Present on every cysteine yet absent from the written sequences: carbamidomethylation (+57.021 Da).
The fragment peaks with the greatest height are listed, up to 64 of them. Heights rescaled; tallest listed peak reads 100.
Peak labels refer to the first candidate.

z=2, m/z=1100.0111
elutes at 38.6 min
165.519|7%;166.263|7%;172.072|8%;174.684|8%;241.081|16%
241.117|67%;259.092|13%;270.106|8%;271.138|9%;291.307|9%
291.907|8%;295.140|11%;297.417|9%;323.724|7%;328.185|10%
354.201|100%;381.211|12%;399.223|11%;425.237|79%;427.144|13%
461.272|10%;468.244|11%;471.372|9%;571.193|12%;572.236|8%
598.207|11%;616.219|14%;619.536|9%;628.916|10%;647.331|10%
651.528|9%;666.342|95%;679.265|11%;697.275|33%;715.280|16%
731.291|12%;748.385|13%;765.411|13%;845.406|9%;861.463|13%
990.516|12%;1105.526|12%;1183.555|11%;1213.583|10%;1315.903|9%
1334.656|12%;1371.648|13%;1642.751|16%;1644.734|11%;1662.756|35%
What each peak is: 241.08 b2-18, 259.09 b2, 271.14 int. GNV, 381.21 y3, 427.14 b4-18, 468.24 y4, 598.21 b6-18, 616.22 b6, 666.34 y6, 697.28 b7-18, 715.28 b7, 748.39 y7-17, 765.41 y7, 1371.65 y13
Sequence: (+42.01)-TDADGNVISTTTTDVPTSFSK
Confidence: very low
Measured neutral mass: 2198.008 Da

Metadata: Sample species: Flavobacterium johnsoniae UW101. The sample: strain: UW101; material: soluble fraction; extract: SDS-PAGE gel bands, trypsin digest. Proteins were proteolysed with trypsin. Mass spectrometer: Orbitrap Fusion Lumos.